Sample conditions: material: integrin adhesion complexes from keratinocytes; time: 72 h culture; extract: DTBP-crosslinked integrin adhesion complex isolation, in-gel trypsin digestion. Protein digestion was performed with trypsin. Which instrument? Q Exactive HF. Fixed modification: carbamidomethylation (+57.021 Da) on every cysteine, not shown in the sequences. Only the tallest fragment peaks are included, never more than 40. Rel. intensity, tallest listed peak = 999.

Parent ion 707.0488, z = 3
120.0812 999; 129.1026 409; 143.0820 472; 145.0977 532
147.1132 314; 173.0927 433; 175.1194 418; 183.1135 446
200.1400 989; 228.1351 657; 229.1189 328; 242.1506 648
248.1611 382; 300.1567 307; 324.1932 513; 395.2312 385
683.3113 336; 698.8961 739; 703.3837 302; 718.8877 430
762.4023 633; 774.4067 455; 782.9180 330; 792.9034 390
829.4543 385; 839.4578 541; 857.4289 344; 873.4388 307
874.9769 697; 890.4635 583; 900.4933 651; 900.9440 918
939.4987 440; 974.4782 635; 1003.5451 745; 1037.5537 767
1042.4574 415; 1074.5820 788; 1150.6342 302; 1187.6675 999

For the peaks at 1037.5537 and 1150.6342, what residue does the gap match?
Gap of 113.0805 observed, consistent with residue mass 113.0841 for leucine or isoleucine (L/I).

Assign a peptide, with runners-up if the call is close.
AAVEALQSQALHATSQQPLR - 0.99

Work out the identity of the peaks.
y1 175.1194, y7 829.4543, y8 900.4933, y9 1037.5537, y10 1150.6342, y13++ 718.8877, y14++ 782.9180, y15++ 839.4578, y16++ 874.9769, y17++ 939.4987, b2 143.0820, b3 242.1506, y14-NH3++ 774.4067, int(AVE) 300.1567

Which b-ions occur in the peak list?
b2 and b3.

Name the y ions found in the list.
y1, y7, y8, y9, y10, y13, y14, y15, y16 and y17.

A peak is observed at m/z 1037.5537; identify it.
At m/z 1037.5537: y9, corresponding to the last 9 residues (HATSQQPLR), charge 1+.

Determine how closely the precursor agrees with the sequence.
Calc. m/z 707.0467, error +3.0 ppm.